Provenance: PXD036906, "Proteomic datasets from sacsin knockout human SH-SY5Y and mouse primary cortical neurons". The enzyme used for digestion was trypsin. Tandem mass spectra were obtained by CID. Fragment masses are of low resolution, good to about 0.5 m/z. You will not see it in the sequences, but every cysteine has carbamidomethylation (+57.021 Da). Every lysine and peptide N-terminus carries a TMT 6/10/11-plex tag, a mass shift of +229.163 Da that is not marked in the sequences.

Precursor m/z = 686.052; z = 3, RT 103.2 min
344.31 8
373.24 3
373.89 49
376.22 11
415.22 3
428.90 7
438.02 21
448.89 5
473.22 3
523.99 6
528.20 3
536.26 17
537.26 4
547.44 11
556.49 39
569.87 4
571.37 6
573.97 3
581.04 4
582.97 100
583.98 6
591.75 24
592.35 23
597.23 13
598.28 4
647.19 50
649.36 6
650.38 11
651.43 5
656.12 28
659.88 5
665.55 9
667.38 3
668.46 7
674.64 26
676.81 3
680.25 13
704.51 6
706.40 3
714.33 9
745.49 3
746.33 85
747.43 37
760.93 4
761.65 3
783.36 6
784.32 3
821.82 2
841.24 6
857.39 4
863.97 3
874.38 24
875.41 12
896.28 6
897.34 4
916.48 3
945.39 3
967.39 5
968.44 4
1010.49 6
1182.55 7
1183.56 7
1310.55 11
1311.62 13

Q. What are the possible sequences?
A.
* NPGVWLNTAQPLCK (secure)

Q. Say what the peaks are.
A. 373.89 y4(2+) | 376.22 y1 | 473.22 y6(2+) | 536.26 y2 | 537.26 y2 13C | 547.44 b8-H2O(2+) | 556.49 b8(2+) | 582.97 b9-H2O(2+) | 591.75 b9(2+) | 597.23 b4 | 598.28 b4 13C | 649.36 y3 | 656.12 b10(2+) | 680.25 p-H2O(3+) | 746.33 y4 | 747.43 y4 13C | 760.93 b12(2+) | 783.36 b5 | 784.32 b5 13C | 874.38 y5 | 875.41 y5 13C | 896.28 b6 | 945.39 y6 | 1010.49 b7 | 1182.55 b9 | 1310.55 b10

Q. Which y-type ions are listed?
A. y1, y2, y3, y4, y5 and y6.

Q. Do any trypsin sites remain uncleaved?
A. No missed sites.

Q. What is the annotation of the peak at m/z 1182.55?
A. The peak at m/z 1182.55 comes from b9, that is, the first 9 residues (NPGVWLNTA), charge 1+.

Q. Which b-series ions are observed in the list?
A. b4, b5, b6, b7, b8, b9, b10 and b12.